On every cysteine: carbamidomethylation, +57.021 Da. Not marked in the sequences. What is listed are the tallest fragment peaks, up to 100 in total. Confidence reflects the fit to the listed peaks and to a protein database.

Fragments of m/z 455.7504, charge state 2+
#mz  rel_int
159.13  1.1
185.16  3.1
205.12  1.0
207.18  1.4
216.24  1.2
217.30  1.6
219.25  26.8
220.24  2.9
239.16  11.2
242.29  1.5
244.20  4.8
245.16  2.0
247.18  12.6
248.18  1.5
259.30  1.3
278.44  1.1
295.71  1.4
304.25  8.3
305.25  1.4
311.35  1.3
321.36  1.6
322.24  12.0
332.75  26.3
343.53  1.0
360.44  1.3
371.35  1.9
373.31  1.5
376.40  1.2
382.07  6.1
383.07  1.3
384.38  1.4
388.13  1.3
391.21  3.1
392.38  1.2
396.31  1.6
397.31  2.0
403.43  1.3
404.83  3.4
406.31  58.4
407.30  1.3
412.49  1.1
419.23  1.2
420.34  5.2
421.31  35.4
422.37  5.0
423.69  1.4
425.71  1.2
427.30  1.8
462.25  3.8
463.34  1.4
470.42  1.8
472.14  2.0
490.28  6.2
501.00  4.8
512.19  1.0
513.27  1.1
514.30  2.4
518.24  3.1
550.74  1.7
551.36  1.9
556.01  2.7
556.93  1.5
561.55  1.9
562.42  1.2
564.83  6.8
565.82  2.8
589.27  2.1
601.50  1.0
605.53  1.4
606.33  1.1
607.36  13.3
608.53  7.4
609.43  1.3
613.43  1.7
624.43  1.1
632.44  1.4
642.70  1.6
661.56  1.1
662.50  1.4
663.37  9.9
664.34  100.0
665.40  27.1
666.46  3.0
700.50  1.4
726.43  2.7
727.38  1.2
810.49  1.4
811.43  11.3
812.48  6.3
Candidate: VFGWVHR(+10) (prob. 0.99)
Modifications: a heavy SILAC label on R7
Calculated mass: 909.4849 Da
Explained intensity: 70%
Bonds covered: 6 of 6
From protein: Asparagine--tRNA ligase, cytoplasmic (NARS1, O43776)
Residues the ladder does not order: none
What each peak is: 185.16 = y1 | 219.25 = a2 | 247.18 = b2 | 304.25 = b3 or y2-H2O | 322.24 = y2 | 332.75 = y5++ | 406.31 = y6++ | 421.31 = y3 | 422.37 = y3 13C | 462.25 = a4 | 490.28 = b4 | 589.27 = b5 | 607.36 = y4 | 664.34 = y5 | 665.40 = y5 13C | 726.43 = b6 | 727.38 = b6 13C | 811.43 = y6 | 812.48 = y6 13C

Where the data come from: The biological source of the sample is Homo sapiens. Recorded for this sample: strain: RPE-1; material: cell lysate; extract: GFP nanotrap immunoprecipitation; silac channels: GFP (light), GFP-SNX3 (medium), GFP-SNX12 (heavy). Proteins were subjected to digestion with trypsin. The measurements used LTQ Orbitrap Velos as the mass spectrometer and CID for fragmentation. MS2 resolution: low (0.5 m/z tolerance).